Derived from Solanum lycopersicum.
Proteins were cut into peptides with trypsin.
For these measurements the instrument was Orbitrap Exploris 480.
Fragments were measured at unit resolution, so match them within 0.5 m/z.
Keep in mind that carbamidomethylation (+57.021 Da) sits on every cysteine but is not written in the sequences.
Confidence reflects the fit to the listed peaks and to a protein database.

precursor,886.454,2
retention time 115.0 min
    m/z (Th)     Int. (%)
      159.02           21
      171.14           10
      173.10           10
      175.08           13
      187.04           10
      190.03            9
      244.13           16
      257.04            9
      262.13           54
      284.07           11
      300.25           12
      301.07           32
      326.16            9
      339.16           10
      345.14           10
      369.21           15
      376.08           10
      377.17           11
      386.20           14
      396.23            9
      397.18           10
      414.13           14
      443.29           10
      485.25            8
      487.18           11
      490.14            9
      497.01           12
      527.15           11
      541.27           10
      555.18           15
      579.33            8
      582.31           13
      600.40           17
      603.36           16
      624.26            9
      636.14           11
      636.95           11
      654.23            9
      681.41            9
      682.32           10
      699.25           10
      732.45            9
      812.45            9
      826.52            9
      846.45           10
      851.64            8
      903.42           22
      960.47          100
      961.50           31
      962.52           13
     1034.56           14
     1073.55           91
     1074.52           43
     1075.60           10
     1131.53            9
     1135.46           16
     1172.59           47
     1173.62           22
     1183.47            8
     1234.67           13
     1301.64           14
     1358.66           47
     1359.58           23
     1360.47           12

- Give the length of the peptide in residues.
  It has 17 residues.

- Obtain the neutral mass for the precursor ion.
  Result 1770.893 Da; calc: (m/z − 1.00728) × 2.

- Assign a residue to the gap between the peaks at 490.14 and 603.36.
  Between the peaks lies a gap of 113.22, matching leucine or isoleucine (L/I), for which the residue mass is 113.08.

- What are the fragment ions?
  175.08: y1, 244.13: b2 or y2-H2O, 262.13: y2, 301.07: b3, 377.17: y3, 386.20: a4, 396.23: b4-H2O, 414.13: b4, 443.29: a5 or y8-H2O^2, 490.14: y4, 582.31: b6-H2O, 603.36: y5, 699.25: b7, 732.45: y6, 812.45: b8, 846.45: y7, 903.42: y8, 960.47: y9, 961.50: y9 M+1, 1073.55: y10, 1074.52: y10 M+1, 1172.59: y11, 1173.62: y11 M+1, 1301.64: y12, 1358.66: y13, 1359.58: y13 M+1

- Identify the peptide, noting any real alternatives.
  WGGLGEVLGGNELIDSR
ID confidence: very strong

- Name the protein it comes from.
  Transmembrane 9 superfamily member (A0A3Q7IUF3), residues 66 to 82.

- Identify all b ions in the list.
  b3, b4, b7 and b8.

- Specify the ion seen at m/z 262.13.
  m/z 262.13 is identified as y2, representing the last 2 residues (SR), charge 1+.

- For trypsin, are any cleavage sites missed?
  None.